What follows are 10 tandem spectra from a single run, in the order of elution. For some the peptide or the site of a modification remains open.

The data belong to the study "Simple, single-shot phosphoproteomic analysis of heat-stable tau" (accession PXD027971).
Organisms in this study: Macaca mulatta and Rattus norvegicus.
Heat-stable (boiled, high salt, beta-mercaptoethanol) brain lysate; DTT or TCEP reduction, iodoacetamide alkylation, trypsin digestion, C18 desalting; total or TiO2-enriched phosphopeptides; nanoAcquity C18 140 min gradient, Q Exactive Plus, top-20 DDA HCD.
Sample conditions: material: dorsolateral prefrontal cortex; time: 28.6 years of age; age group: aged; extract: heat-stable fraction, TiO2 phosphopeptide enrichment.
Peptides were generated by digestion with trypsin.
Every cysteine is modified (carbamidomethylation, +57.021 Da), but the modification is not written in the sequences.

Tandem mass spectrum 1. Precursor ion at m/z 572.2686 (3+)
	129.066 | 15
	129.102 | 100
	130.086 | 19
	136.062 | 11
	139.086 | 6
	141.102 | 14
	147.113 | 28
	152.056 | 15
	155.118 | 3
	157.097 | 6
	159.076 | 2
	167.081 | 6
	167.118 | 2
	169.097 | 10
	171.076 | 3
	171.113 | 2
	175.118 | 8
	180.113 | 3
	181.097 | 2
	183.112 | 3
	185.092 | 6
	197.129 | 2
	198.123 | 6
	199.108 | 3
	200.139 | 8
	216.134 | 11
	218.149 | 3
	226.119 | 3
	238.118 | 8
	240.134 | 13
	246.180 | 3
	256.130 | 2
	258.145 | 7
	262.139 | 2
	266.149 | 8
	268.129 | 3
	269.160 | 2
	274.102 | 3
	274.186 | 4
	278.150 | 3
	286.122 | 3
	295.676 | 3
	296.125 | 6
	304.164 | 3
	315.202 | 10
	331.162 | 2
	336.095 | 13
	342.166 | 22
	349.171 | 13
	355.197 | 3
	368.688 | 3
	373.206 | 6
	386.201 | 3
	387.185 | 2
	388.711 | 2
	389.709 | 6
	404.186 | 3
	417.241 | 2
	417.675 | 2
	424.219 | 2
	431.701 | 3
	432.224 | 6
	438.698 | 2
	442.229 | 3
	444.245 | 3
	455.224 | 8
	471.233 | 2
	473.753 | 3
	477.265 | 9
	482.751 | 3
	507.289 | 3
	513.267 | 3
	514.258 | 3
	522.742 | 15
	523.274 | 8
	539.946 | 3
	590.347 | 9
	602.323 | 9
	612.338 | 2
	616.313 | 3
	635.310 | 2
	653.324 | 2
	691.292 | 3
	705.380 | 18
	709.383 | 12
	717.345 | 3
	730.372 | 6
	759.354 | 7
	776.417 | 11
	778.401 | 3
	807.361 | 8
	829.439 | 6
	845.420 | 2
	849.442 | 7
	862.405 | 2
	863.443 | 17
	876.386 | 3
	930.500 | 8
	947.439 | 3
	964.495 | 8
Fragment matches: 147.113 y1+ +K, 262.139 y2+ +D, 349.171 y3+ +S, 477.265 y4+ +K, 590.347 y5+ +L, 295.676 y5++, 705.380 y6+ +D, 776.417 y7+ +A, 388.711 y7++, 863.443 y8+ +S, 432.224 y8++, 964.495 y9+ +T, 482.751 y9++, 129.066 b2+ +GA, 386.201 b4+ +EK, 129.102 y1-H2O+, 130.086 y1-NH3+, 331.162 y3-H2O+, 473.753 y9-H2O++, 616.313 y12-H3PO4++, 185.092 b4-NH3++, 455.224 b5-H3PO4+, 653.324 b7-H3PO4+, 417.675 b8-H2O++, 274.102 SAD internal, 387.185 PTTS internal, 444.245 DLKS internal
Putative IDs:
- GAEKS(ph)PTTSADLKSDK, probability 98%
Precursor error: +1.0 ppm

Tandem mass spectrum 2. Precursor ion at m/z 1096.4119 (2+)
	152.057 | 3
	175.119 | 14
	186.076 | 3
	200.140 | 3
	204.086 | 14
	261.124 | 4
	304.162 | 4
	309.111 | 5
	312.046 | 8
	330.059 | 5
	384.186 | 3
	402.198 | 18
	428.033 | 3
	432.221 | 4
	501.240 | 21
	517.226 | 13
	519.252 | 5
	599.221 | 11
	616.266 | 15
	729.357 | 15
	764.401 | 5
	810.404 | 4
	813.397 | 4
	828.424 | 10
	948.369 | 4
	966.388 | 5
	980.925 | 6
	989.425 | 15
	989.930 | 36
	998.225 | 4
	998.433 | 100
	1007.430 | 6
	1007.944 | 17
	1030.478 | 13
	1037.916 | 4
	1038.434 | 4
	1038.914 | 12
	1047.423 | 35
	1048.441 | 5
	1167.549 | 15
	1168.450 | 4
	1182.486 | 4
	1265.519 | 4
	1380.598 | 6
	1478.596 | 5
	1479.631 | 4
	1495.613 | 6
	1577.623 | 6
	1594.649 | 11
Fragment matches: 175.119 y1+ +R, 304.162 y2+ +E, 432.221 y3+ +Q, 599.221 y4+ +S(ph), 1265.519 y10+, 200.140 b2+ +KA, 402.198 b4+ +SD, 517.226 b5+ +D, 1478.596 b13+, 501.240 y4-H3PO4+, 616.266 y5-H3PO4+, 729.357 y6-H3PO4+, 828.424 y7-H3PO4+, 1030.478 y9-H3PO4+, 1167.549 y10-H3PO4+, 1577.623 y13-H3PO4+, 384.186 b4-H2O+, 966.388 b9-H3PO4+, 1168.450 b11-H3PO4+, 1380.598 b13-H3PO4+, 1495.613 b14-H3PO4+, 1047.423 prec-H3PO4++
Putative IDs:
- KASDDS(ph)NEHSDVIDS(ph)QER, probability 99%
Precursor error: -0.5 ppm

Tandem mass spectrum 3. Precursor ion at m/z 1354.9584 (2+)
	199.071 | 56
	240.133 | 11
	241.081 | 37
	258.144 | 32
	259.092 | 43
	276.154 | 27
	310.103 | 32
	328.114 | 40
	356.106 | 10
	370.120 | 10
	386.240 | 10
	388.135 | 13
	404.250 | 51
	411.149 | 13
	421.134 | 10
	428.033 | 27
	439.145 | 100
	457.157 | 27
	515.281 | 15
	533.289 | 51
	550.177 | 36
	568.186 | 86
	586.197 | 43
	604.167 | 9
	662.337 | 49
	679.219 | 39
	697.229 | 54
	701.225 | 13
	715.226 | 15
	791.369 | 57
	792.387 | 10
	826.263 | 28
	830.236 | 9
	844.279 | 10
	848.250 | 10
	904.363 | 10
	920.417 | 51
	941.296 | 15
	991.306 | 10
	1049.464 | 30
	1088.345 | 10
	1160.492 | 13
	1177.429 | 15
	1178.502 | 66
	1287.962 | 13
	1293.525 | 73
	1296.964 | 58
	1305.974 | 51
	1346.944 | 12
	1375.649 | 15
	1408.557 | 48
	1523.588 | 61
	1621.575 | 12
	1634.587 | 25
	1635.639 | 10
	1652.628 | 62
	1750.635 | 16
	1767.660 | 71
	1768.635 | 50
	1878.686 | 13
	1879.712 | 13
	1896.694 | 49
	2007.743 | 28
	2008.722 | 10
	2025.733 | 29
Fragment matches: 276.154 y2+ +EK, 404.250 y3+ +K, 533.289 y4+ +E, 662.337 y5+ +E, 791.369 y6+ +E, 920.417 y7+ +E, 1049.464 y8+ +E, 1178.502 y9+ +E, 1293.525 y10+ +D, 1408.557 y11+ +D, 1523.588 y12+ +D, 1652.628 y13+ +E, 1767.660 y14+ +D, 1896.694 y15+ +E, 2025.733 y16+ +E, 259.092 b2+ +EE, 258.144 y2-H2O+, 386.240 y3-H2O+, 515.281 y4-H2O+, 1160.492 y9-H2O+, 1750.635 y14-NH3+, 1878.686 y15-H2O+, 2007.743 y16-H2O+, 2008.722 y16-NH3+, 241.081 b2-H2O+, 328.114 b3-H3PO4+, 457.157 b4-H3PO4+, 586.197 b5-H3PO4+, 844.279 b7-H3PO4+, 1088.345 b9-H3PO4+, 1305.974 prec-H3PO4++, 388.135 EEE internal
Putative IDs:
- EES(ph)EEEEDEDDDEEEEEEKEK, probability 99%
Precursor error: -0.3 ppm

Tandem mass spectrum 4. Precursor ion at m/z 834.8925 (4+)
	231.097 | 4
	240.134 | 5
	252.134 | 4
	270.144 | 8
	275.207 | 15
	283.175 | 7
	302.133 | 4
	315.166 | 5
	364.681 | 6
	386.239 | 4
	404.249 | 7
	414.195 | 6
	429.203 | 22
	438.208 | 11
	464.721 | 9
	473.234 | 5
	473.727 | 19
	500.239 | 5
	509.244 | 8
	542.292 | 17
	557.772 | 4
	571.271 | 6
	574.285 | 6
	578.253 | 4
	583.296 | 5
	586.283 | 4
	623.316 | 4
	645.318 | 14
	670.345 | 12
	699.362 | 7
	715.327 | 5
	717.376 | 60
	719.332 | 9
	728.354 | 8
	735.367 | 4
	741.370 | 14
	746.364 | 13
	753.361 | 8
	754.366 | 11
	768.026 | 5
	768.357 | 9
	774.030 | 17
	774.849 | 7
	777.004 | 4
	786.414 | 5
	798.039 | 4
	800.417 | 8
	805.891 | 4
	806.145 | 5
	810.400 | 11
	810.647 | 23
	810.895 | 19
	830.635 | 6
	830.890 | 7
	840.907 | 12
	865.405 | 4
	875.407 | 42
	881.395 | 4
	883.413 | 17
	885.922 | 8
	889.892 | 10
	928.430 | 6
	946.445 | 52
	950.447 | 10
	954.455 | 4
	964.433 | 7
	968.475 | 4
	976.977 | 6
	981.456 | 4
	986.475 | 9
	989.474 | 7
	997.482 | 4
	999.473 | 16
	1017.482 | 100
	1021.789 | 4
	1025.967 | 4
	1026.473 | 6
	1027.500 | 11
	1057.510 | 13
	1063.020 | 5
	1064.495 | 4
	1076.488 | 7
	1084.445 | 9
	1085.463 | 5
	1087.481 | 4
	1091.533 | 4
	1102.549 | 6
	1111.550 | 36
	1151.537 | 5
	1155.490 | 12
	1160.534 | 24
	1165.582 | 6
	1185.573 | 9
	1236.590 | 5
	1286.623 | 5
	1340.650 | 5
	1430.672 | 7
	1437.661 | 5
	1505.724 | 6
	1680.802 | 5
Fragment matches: 1017.482 y8+, 509.244 y8++, 429.203 b8++, 928.430 b9+ +A, 464.721 b9++, 999.473 b10+ +A, 500.239 b10++, 586.283 b12++ +TA, 728.354 b16++, 1087.481 y9-NH3+, 981.456 b10-H2O+, 1111.550 b26-H3PO4++, 1151.537 b26-H2O++, 810.400 prec-H3PO4++++, 830.635 prec-NH3++++, 315.166 AAAT internal, 810.647 prec-H3PO4++++ M+1, 810.895 prec-H3PO4++++ M+2, 830.890 prec-NH3++++ M+1
Putative IDs:
- HLLPT(ph)SGAAATAAAAAAAAAAVT(ph)AASTSYYGRDR, probability 20%
- HLLPTS(ph)GAAATAAAAAAAAAAVT(ph)AASTSYYGRDR, probability 20%
- HLLPT(ph)SGAAATAAAAAAAAAAVTAAS(ph)TSYYGRDR, probability 5%
- HLLPTS(ph)GAAATAAAAAAAAAAVTAAS(ph)TSYYGRDR, probability 5%

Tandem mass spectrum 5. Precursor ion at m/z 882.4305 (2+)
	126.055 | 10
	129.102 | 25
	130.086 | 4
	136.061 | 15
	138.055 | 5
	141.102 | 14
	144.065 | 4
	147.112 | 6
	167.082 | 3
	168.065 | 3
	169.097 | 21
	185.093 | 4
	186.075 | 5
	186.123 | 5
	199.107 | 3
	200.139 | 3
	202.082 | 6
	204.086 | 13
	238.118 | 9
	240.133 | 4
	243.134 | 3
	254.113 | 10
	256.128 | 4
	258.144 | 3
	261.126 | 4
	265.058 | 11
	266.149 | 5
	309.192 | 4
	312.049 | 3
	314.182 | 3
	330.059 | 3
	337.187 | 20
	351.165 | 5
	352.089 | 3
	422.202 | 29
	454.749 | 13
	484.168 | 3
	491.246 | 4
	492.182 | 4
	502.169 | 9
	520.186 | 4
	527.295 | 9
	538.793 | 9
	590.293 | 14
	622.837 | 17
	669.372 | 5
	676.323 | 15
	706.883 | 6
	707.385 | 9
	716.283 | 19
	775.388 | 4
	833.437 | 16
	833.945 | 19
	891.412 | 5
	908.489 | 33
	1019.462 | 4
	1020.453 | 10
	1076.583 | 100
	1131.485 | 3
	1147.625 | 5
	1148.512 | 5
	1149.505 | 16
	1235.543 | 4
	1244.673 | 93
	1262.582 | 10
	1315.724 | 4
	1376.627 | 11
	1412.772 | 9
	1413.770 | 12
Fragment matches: 527.295 y5+, 669.372 y7+ +AA, 908.489 y10+ +PAA, 454.749 y10++, 1076.583 y12+ +PA, 538.793 y12++, 1147.625 y13+ +A, 1244.673 y14+ +P, 622.837 y14++, 1315.724 y15+ +A, 1412.772 y16+ +P, 706.883 y16++, 265.058 b2+ +S(ph)P, 352.089 b3+ +S, 520.186 b5+ +PA, 167.082 b2-H3PO4+, 254.113 b3-H3PO4+, 351.165 b4-H3PO4+, 422.202 b5-H3PO4+, 502.169 b5-H2O+, 590.293 b7-H3PO4+, 1148.512 b13-H2O+, 492.182 a5+, 833.437 prec-H3PO4++, 141.102 PA-CO internal, 169.097 PA internal, 185.093 PS internal, 199.107 PT internal, 238.118 SPA-H2O internal, 240.133 APA internal, 256.128 SPA internal, 266.149 PAP internal, 337.187 PAPA internal, 707.385 y16++ M+1, 833.945 prec-H3PO4++ M+1, 1413.770 y16+ M+1
Putative IDs:
- S(ph)PSPAPAPAPAAAAGPPTR, probability 60%
- SPS(ph)PAPAPAPAAAAGPPTR, probability 35%
Likely also present: NSGQNLEEDVGQSEQK/2 at m/z 881.40, with 147.112 y1+, 202.082 b2+, 491.246 y4+, 676.323 y6+, 775.388 y7+, 1019.462 y9+

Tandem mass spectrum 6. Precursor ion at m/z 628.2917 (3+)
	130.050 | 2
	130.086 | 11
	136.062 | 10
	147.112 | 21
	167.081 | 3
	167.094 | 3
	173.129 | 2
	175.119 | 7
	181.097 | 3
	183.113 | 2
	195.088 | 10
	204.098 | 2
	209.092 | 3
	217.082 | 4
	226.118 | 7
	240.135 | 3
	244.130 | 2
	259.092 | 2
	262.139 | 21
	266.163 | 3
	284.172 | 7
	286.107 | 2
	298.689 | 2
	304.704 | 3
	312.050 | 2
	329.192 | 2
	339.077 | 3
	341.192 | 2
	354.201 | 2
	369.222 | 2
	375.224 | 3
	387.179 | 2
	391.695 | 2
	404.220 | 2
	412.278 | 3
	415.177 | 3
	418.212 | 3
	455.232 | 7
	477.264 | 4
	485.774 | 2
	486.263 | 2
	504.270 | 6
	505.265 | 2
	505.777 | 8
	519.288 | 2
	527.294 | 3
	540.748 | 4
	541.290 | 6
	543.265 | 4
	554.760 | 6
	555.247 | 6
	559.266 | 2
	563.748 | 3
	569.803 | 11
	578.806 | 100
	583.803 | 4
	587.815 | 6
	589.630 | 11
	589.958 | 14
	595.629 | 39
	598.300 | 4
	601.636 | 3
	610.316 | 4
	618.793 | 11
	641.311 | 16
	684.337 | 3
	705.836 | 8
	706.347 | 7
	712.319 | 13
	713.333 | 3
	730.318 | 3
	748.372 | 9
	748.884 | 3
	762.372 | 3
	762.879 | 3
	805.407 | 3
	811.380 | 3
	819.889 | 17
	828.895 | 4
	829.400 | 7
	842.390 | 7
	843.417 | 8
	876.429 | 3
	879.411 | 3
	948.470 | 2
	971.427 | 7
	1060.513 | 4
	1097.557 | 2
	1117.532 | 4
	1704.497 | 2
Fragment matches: 147.112 y1+ +K, 262.139 y2+ +D, 375.224 y3+ +L, 504.270 y4+ +E, 876.429 y7+ +KED, 412.278 b3+ +VRR, 130.086 y1-NH3+, 244.130 y2-H2O+, 486.263 y4-H2O+, 730.318 y6-H2O+, 843.417 y14-H3PO4++, 354.201 b6-H3PO4++, 455.232 b8-H3PO4++, 1117.532 b9-H2O+, 559.266 b9-H2O++, 583.803 b10-H3PO4++, 641.311 b11-H3PO4++, 705.836 b12-H3PO4++, 762.372 b13-H3PO4++, 819.889 b14-H3PO4++, 595.629 prec-H3PO4+++, 762.879 b13-H3PO4++ M+1
Putative IDs:
- VRRPS(ph)ESDKEDELDK, probability 80%
- VRRPSES(ph)DKEDELDK, probability 15%

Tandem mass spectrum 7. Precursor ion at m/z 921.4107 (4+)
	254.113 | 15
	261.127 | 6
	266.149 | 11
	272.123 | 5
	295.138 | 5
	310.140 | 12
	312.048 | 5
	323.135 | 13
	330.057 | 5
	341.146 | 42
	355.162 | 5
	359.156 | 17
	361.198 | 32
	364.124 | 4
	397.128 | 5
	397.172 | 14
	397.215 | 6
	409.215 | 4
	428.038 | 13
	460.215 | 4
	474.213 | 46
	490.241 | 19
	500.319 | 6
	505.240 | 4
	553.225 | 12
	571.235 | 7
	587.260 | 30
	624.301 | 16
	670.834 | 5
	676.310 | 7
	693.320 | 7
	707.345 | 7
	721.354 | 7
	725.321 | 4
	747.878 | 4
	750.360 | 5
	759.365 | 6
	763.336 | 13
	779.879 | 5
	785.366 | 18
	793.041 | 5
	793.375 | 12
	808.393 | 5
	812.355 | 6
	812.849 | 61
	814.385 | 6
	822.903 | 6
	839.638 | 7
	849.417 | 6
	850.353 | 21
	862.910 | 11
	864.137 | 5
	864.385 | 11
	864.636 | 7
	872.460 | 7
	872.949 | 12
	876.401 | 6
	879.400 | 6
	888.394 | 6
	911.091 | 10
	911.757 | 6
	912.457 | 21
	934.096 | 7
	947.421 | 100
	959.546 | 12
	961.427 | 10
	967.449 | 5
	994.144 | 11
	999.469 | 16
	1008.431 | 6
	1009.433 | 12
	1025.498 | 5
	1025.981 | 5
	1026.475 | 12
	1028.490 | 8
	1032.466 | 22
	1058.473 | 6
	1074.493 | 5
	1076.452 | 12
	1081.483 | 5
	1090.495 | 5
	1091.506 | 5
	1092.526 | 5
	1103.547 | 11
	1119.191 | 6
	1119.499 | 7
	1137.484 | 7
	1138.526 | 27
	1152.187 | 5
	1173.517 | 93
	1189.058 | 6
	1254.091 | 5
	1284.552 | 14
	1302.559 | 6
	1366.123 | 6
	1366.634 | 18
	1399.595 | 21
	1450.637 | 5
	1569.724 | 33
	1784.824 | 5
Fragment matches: 361.198 y2+ +WR, 490.241 y3+ +E, 676.310 y5+ +AD, 763.336 y6+ +S, 850.353 y7+ +S, 947.421 y8+ +P, 474.213 y8++, 1076.452 y9+ +E, 1173.517 y10+ +P, 587.260 y10++, 1302.559 y11+ +E, 1569.724 y14+ +PGL, 785.366 y14++, 849.417 y15++ +K, 1784.824 y16+ +S, 1025.981 y18++ +HE, 1138.526 y20++ +PQ, 759.365 y20+++, 1189.058 y21++ +T, 793.041 y21+++, 1366.123 y24++ +PQE, 911.091 y24+++, 1058.473 y9-H2O+, 1284.552 y11-H2O+, 1081.483 y19-NH3++, 310.140 b3-H2O+, 397.172 b4-H2O+, 571.235 b6-H3PO4+, 254.113 PSS-H2O internal, 272.123 PSS internal, 341.146 QET-H2O internal, 355.162 PQE internal, 359.156 QET internal, 364.124 S(ph)PV internal, 707.345 PQHESK internal, 793.375 y21+++ M+1, 1026.475 y18++ M+1, 1366.634 y24++ M+1
Putative IDs:
- ETPSSS(ph)PVSPQETPQHESKPGLEPEPSSADEWR, probability 40%
- ET(ph)PSSSPVSPQETPQHESKPGLEPEPSSADEWR, probability 20%
- ETPSSSPVS(ph)PQETPQHESKPGLEPEPSSADEWR, probability 20%
- ETPS(ph)SSPVSPQETPQHESKPGLEPEPSSADEWR, probability 10%

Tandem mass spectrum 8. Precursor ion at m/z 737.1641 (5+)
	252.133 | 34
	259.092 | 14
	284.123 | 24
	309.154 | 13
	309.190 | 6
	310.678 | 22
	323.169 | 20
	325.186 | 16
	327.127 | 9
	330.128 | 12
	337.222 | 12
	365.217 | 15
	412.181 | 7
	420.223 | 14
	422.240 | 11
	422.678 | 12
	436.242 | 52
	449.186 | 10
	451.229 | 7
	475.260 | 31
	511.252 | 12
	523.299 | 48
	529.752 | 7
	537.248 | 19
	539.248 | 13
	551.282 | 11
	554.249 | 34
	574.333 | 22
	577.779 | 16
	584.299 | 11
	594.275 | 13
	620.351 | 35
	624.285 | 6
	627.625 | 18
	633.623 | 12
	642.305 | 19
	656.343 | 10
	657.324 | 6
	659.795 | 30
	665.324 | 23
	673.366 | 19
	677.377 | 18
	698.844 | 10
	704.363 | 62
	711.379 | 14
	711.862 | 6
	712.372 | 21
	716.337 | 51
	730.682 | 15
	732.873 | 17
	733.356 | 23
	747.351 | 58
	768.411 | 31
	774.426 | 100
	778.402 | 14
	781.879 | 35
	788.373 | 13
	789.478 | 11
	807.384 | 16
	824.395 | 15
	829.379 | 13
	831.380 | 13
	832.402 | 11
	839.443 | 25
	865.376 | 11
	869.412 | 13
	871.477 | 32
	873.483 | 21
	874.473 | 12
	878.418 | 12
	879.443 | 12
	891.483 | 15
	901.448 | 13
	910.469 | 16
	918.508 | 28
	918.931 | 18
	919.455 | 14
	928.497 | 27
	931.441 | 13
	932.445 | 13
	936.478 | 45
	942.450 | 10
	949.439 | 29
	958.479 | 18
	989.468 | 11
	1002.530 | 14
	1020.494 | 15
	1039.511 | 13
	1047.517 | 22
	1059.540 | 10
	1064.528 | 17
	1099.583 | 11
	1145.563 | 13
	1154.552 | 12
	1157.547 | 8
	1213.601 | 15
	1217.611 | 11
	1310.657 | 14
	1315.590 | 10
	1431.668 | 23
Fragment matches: 523.299 y5+, 620.351 y6+ +P, 310.678 y6++, 677.377 y7+ +G, 774.426 y8+ +P, 871.477 y9+ +P, 436.242 y9++, 928.497 y10+ +G, 1059.540 y11+ +M, 1310.657 y14+ +PGP, 704.363 y15++ +P, 732.873 y16++ +G, 989.468 b9+, 1315.590 b12+ +PDN, 1217.611 b12-H3PO4+, 252.133 PGP internal, 284.123 PAD internal, 309.154 GPPG internal, 323.169 PAPG internal, 325.186 GPLG internal, 327.127 PDN internal, 365.217 PGPL internal, 420.223 PAPGP internal, 422.240 PGPLG internal, 537.248 PPGPMG internal, 539.248 PADSPA internal
Putative IDs:
- EKVVS(ph)PPATPDNPADSPAPGPLGPPGPMGPPGPPGPPR, probability 85%
- EKVVSPPAT(ph)PDNPADSPAPGPLGPPGPMGPPGPPGPPR, probability 5%
Precursor error: +3.9 ppm

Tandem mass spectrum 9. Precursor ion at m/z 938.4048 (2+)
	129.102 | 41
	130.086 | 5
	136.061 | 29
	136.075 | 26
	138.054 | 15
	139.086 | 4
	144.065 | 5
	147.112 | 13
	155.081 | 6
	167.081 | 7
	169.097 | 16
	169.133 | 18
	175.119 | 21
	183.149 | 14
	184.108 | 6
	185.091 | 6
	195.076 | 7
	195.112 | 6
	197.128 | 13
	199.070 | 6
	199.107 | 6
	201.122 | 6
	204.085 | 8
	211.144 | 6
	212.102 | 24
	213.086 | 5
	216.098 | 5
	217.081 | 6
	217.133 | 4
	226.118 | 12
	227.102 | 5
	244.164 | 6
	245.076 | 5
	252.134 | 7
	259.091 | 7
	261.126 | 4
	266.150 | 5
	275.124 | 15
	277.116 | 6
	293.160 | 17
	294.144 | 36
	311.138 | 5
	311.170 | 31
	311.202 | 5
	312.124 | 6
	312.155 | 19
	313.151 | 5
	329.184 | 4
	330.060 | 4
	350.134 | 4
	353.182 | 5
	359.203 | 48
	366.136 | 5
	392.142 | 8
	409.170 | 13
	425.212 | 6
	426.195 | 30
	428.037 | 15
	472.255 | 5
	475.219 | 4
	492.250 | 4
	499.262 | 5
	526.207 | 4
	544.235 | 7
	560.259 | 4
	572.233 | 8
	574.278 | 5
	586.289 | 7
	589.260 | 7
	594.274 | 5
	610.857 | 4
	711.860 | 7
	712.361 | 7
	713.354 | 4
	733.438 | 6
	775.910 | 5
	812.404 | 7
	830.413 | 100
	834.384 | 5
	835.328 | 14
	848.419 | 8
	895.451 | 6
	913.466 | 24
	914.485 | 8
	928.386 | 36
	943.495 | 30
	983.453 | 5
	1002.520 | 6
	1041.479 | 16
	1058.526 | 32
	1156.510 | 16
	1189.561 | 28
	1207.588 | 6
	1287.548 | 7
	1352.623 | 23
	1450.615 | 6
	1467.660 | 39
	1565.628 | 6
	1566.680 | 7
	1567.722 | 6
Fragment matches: 175.119 y1+ +R, 359.203 y3+ +PS, 526.207 y4+ +S(ph), 928.386 y8+, 1041.479 y9+ +L, 1156.510 y10+ +D, 1287.548 y11+ +M, 1450.615 y12+ +Y, 1565.628 y13+ +D, 212.102 b2+ +NP, 311.170 b3+ +V, 426.195 b4+ +D, 589.260 b5+ +Y, 835.328 b7+ +MD, 499.262 y5-H3PO4+, 586.289 y6-H3PO4+, 830.413 y8-H3PO4+, 943.495 y9-H3PO4+, 472.255 y9-H3PO4++, 1058.526 y10-H3PO4+, 1189.561 y11-H3PO4+, 1352.623 y12-H3PO4+, 1467.660 y13-H3PO4+, 195.076 b2-NH3+, 293.160 b3-H2O+, 294.144 b3-NH3+, 409.170 b4-NH3+, 572.233 b5-NH3+, 184.108 a2+, 167.081 PS-H2O internal, 169.133 PV-CO internal, 183.149 LP-CO internal, 185.091 PS internal, 197.128 PV internal, 211.144 LP internal, 312.155 PVD internal, 475.219 PVDY internal, 136.075 immonium Y
Putative IDs:
- NPVDYMDLPFSAS(ph)PSR, probability 98%
Precursor error: +2.1 ppm

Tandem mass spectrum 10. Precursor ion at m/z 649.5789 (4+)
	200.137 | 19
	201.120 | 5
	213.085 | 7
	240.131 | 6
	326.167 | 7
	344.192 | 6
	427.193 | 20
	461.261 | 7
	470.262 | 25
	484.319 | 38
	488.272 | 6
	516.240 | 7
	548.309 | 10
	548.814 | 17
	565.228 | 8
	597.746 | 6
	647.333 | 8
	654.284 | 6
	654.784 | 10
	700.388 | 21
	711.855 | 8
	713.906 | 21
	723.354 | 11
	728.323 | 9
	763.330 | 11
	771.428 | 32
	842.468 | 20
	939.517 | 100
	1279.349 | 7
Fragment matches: 484.319 y4+, 700.388 y6+ +SE, 771.428 y7+ +A, 842.468 y8+ +A, 939.517 y9+ +P, 470.262 y9++, 516.240 b10++, 461.261 y9-H2O++, 597.746 b11-H2O++, 654.284 b12-H2O++, 723.354 b14-H3PO4++, 763.330 b14-H2O++, 240.131 PAA internal, 326.167 EPV internal, 654.784 b12-H2O++ M+1
Putative IDs:
- RRGSSGSVDET(ph)LFALPAASEPVIR, probability 50%
- RRGSSGS(ph)VDETLFALPAASEPVIR, probability 15%
- RRGS(ph)SGSVDETLFALPAASEPVIR, probability 10%
- RRGSS(ph)GSVDETLFALPAASEPVIR, probability 10%